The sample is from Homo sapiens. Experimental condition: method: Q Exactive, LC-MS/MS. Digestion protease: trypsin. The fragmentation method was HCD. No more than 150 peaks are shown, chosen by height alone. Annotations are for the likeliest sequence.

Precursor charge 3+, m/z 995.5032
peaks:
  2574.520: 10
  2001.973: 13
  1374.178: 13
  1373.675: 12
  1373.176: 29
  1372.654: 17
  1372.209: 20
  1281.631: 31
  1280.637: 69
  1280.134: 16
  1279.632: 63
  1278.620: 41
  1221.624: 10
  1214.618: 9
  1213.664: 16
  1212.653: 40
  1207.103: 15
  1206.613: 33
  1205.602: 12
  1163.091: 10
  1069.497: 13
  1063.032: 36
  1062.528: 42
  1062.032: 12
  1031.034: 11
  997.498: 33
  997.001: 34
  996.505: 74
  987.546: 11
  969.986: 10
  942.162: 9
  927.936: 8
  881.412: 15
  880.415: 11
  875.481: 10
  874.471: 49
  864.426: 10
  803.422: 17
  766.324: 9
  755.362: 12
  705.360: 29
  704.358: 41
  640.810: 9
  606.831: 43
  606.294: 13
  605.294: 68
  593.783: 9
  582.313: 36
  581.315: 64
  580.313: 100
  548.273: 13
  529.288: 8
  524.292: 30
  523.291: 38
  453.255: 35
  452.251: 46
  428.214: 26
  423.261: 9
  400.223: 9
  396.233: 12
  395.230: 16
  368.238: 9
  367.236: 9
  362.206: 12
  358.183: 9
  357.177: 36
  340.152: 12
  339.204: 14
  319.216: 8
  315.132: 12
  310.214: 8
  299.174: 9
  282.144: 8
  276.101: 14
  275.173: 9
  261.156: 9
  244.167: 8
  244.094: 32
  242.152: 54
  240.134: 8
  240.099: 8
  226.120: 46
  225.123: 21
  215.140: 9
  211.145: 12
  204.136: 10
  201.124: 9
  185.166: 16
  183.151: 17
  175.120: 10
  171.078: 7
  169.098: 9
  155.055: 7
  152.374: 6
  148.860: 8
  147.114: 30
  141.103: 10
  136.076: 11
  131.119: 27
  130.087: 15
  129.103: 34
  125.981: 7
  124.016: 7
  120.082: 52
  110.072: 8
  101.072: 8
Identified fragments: 147.114 -> y1 +K; 204.136 -> y2 +G; 275.173 -> y3 +A; 362.206 -> y4 +S; 548.273 -> y6 +GQ(deam); 605.294 -> y7 +G; 704.358 -> y8 +V; 803.422 -> y9 +V; 874.471 -> y10 +A; 987.546 -> y11 +I; 1212.653 -> y13 +PQ; 606.831 -> y13^2; 1062.032 -> y21^2; 1205.602 -> y24^2 +SSI; 242.152 -> b2 +LQ; 357.177 -> b3 +D; 428.214 -> b4 +A; 129.103 -> y1-18; 130.087 -> y1-17; 225.123 -> b2-17; 340.152 -> b3-17; 244.094 -> int(GGQ(deam)); 299.174 -> int(IGQ); 315.132 -> int(QDA); 339.204 -> int(LPQ); 101.072 -> immonium Q; 110.072 -> immonium H; 120.082 -> immonium F; 358.183 -> b3 M+1; 606.294 -> y7 M+1; 705.360 -> y8 M+1; 875.481 -> y10 M+1; 1213.664 -> y13 M+1
Peptide: LQDAFSSIGQSC(cam)HLDLPQIAVVGGQ(deam)SAGK
Probability correct: 0.99
Other candidates: nothing close
Elemental formula: C128H206N36O44S
Precursor error: +5.6 ppm
Protein match: Dynamin-2 (DNM2, P50570)
Residues: 16-44